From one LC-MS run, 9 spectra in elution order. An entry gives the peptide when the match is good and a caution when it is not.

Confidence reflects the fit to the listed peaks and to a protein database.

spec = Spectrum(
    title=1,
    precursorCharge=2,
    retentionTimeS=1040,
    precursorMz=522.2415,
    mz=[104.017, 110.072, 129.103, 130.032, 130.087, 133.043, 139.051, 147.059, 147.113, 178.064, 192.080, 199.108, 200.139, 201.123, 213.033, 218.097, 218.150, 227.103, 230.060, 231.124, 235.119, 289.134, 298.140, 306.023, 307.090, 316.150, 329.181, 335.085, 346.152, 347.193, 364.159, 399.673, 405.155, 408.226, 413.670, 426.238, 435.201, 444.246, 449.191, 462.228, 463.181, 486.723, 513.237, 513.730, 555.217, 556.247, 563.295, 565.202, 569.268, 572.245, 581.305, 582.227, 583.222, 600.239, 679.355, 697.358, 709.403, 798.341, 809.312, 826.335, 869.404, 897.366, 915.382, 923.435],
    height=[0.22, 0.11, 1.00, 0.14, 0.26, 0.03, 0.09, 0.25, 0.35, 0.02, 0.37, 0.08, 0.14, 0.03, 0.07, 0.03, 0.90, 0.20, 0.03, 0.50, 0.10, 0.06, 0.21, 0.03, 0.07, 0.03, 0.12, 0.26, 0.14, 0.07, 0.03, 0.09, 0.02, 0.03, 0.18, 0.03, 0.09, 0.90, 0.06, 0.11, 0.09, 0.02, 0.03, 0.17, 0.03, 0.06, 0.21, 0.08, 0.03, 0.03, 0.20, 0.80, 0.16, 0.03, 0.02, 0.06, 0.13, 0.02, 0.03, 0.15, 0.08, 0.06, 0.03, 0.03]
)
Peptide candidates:
  C[Propionamide]C[Carbamidomethyl]KHPEAK (good, 90%)
Elemental formula: C42H70N14O13S2; Error: -0.4 ppm; Source protein: Albumin (ALB, P02768); Protein positions: 461-468; Precursor neutral mass: 1042.468 Da
Fragment annotation:
  110.072 Imm-H
  129.103 y1-H2O
  130.087 y1-NH3
  133.043 Imm-C(cam)
  147.059 a1
  147.113 y1
  199.108 internal PE-CO
  200.139 y2-H2O
  201.123 y2-NH3
  218.150 y2
  227.103 internal PE
  235.119 internal HP
  289.134 internal C[Carbamidomethyl]K
  298.140 internal PEA
  307.090 a2
  329.181 y3-H2O
  335.085 b2
  346.152 internal HPE-H2O
  347.193 y3
  364.159 internal HPE
  405.155 b6-NH3 2+
  413.670 b6 2+
  426.238 y4-H2O
  435.201 internal HPEA
  444.246 y4
  449.191 b7 2+
  463.181 b3
  513.237 precursor-H2O 2+
  513.730 precursor-NH3 2+
  563.295 y5-H2O
  572.245 a4
  581.305 y5
  582.227 b4-H2O
  600.239 b4
  709.403 y6
  798.341 a6
  809.312 b6-NH3
  826.335 b6
  897.366 b7

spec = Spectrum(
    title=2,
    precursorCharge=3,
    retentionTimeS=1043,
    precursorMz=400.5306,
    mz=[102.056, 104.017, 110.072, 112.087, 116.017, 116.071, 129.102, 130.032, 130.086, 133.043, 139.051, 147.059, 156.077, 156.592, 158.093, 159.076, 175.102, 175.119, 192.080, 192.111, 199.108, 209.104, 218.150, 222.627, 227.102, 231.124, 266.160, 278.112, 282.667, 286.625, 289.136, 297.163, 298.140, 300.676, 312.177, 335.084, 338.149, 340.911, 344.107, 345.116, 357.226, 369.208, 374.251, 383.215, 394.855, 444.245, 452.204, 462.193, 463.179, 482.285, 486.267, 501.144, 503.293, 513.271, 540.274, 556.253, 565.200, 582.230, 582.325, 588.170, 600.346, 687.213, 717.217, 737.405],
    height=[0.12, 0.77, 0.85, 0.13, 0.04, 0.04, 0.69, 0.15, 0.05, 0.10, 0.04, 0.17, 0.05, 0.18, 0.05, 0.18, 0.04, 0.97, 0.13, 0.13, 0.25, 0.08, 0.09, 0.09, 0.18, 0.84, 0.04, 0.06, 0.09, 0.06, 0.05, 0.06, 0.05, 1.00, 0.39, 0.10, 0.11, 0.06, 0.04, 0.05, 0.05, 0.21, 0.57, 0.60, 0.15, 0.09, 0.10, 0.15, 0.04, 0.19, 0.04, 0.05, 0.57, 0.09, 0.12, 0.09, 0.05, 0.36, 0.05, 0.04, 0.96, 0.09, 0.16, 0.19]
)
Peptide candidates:
  C[Propionamide]C[Carbamidomethyl]KHPEAKR (good, 90%)
Elemental formula: C48H82N18O14S2; Error: +0.0 ppm; Source protein: Albumin (ALB, P02768); Protein positions: 461-469; Precursor neutral mass: 1198.570 Da
Fragment annotation:
  102.056 Imm-E
  110.072 Imm-H
  112.087 Imm-R-NH3
  133.043 Imm-C(cam)
  147.059 a1
  158.093 y1-NH3
  175.119 y1
  199.108 internal PE-CO
  227.102 internal PE
  266.160 internal KH
  298.140 internal PEA
  300.676 y5 2+
  335.084 b2
  357.226 y3-NH3
  369.208 y6 2+
  374.251 y3
  394.855 precursor-NH3 3+
  463.179 b3
  486.267 y4-NH3
  503.293 y4
  513.271 y8 2+
  582.230 b4-H2O
  600.346 y5
  737.405 y6

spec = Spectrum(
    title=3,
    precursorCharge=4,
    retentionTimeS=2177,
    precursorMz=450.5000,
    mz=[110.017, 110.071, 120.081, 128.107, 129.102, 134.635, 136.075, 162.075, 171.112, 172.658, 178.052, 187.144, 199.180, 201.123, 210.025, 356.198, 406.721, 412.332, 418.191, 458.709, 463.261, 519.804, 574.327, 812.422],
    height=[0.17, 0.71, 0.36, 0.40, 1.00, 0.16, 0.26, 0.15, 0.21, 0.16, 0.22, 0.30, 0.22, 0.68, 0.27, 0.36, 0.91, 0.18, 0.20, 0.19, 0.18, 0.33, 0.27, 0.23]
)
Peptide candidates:
  DIKSDSILLTHDGRVK selected as M+2 (good, 90%)
Elemental formula: C77H133N23O26; Source protein: Serine/threonine-protein kinase PAK 4 (PAK4, O96013); Protein positions: 440-455; Precursor neutral mass: 1797.971 Da (M+2 peak)
Fragment annotation:
  110.071 Imm-H
  129.102 y1-H2O
  201.123 a2
  356.198 y6 2+
  406.721 y7 2+
  418.191 internal KSDS
  463.261 y8 2+
  519.804 y9 2+
  574.327 y5

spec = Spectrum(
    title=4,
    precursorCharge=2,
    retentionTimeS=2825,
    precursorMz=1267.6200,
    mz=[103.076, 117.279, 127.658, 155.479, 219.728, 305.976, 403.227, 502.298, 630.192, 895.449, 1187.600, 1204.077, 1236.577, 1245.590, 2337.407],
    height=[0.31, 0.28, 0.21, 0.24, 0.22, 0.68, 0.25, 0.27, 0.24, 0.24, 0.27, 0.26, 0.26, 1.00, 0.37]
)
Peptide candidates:
  KVM[Oxidation]AC[Carbamidomethyl]PRC[Carbamidomethyl]ILTTVDPDTGVIDR selected as M+1 (tentative, 40%)
Precursor neutral mass: 2533.225 Da (M+1 peak)
Fragment annotation:
  403.227 y3
  502.298 y4
  1187.600 y11

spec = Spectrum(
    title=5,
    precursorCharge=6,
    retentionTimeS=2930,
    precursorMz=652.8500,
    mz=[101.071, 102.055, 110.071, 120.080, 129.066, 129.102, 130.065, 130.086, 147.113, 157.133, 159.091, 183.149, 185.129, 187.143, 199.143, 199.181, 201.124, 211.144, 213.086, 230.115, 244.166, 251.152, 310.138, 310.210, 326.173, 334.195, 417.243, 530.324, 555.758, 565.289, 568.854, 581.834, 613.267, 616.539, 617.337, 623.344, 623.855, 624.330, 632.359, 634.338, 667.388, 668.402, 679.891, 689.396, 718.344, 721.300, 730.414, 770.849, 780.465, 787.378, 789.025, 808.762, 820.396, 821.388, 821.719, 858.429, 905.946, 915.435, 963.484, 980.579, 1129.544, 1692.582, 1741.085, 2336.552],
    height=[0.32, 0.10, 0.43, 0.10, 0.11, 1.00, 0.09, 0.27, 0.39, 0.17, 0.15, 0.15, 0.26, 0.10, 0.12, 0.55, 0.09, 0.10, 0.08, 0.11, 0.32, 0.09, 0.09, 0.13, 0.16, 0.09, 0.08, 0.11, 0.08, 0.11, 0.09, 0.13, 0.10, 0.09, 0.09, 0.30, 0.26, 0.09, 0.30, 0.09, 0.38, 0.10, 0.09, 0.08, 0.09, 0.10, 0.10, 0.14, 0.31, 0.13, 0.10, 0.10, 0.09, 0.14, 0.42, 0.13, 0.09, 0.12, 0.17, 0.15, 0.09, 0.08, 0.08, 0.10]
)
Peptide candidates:
  LIKDSVQHLQTLTQSGADQHEAWNQTTVIHLQAAK selected as M+2 (tentative, 50%)
  LIKDSVQHLQTLTQSGADQHEAWN[Deamidated]QTTVIHLQAAK selected as M+1 (speculative, 5%)
Precursor neutral mass: 3911.056 Da (M+2 peak)
Fragment annotation for the first candidate:
  101.071 Imm-Q
  102.055 Imm-E
  110.071 Imm-H
  129.102 y1-H2O
  130.086 y1-NH3
  147.113 y1
  159.091 Imm-W
  199.181 a2
  201.124 y2-NH3
  334.195 y6 2+
  417.243 y4
  530.324 y5
  581.834 b10 2+
  623.344 b11-H2O 2+
  623.855 b11-NH3 2+
  632.359 b11 2+
  667.388 y6
  679.891 b12-H2O 2+
  730.414 b13-H2O 2+
  780.465 y7
  980.579 y9

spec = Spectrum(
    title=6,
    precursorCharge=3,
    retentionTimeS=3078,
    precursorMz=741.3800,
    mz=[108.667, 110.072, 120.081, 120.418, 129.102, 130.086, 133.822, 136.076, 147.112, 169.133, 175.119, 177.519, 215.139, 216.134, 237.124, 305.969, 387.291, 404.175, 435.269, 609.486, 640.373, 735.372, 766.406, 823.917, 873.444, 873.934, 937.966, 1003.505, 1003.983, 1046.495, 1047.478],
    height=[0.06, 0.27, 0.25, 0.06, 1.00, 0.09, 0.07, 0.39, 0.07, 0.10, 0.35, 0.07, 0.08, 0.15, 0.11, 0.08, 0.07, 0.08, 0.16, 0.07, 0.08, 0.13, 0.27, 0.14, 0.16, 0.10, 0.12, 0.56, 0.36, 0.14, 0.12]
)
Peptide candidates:
  SKMEVDEALVFRPEWTQR selected as M+1 (good, 90%)
Elemental formula: C98H153N27O30S; Source protein: EPM2A-interacting protein 1 (EPM2AIP1, Q7L775); Protein positions: 8-25; Precursor neutral mass: 2221.118 Da (M+1 peak)
Fragment annotation:
  120.081 Imm-F
  175.119 y1
  216.134 b2
  735.372 precursor-NH3 3+
  766.406 y12 2+
  823.917 y13 2+
  873.444 y14 2+
  937.966 y15 2+
  1003.505 y16 2+

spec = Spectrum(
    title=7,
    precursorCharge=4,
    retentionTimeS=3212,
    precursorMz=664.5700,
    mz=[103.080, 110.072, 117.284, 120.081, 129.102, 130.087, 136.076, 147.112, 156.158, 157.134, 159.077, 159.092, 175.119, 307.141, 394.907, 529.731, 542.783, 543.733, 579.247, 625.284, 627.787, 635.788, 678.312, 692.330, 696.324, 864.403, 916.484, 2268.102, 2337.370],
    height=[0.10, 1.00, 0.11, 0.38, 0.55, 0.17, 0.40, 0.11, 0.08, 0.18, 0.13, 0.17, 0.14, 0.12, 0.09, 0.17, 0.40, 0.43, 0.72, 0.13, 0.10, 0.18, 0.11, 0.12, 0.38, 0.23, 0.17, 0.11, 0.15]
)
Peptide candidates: no reliable match
Precursor neutral mass: 2654.251 Da

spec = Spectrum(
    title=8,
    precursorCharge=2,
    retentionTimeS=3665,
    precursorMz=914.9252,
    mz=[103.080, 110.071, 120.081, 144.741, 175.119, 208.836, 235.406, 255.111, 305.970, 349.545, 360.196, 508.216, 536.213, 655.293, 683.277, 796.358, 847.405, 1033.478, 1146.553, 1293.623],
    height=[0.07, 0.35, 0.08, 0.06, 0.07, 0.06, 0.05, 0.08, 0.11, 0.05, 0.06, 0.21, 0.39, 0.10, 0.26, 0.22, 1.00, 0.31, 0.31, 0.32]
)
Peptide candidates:
  [Delta:H(2)C(2)]-DEAGHFLWPGFGENAR (tentative, 40%)
Precursor neutral mass: 1827.836 Da
Fragment annotation:
  110.071 Imm-H
  120.081 Imm-F
  175.119 y1
  360.196 y3
  508.216 a5
  536.213 b5
  683.277 b6
  796.358 b7
  847.405 y8
  1033.478 y9
  1146.553 y10
  1293.623 y11

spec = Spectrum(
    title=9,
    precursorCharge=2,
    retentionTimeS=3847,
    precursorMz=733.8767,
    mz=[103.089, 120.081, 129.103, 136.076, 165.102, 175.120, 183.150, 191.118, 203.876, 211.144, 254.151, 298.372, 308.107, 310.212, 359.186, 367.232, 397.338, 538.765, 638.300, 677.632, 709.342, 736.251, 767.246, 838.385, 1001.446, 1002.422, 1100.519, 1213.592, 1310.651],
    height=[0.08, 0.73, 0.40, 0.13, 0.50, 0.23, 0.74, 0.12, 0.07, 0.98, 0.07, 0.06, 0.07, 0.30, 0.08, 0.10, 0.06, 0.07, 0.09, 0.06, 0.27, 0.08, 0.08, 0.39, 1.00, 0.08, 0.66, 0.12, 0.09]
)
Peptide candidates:
  GVPLVYEAFNW[Oxidation]R (fair, 70%)
Precursor neutral mass: 1465.739 Da
Fragment annotation:
  120.081 Imm-F
  129.103 a2
  136.076 Imm-Y
  175.120 y1
  183.150 internal PL-CO
  211.144 internal PL
  254.151 b3
  310.212 internal VPL
  367.232 b4
  638.300 y4
  709.342 y5
  838.385 y6
  1001.446 y7
  1100.519 y8
  1213.592 y9
  1310.651 y10

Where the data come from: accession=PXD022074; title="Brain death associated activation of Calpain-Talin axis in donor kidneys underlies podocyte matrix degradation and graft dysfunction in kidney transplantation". Derived from Homo sapiens. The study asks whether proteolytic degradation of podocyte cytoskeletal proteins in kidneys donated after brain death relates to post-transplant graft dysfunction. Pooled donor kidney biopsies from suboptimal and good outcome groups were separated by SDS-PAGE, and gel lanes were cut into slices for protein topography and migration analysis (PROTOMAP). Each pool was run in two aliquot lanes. Conditions of this sample: run type: fraction series; material: kidney cortex biopsy, pooled; fraction: gel slice 11. Protease for the digest: trypsin. Mass spectrometer: Q Exactive HF.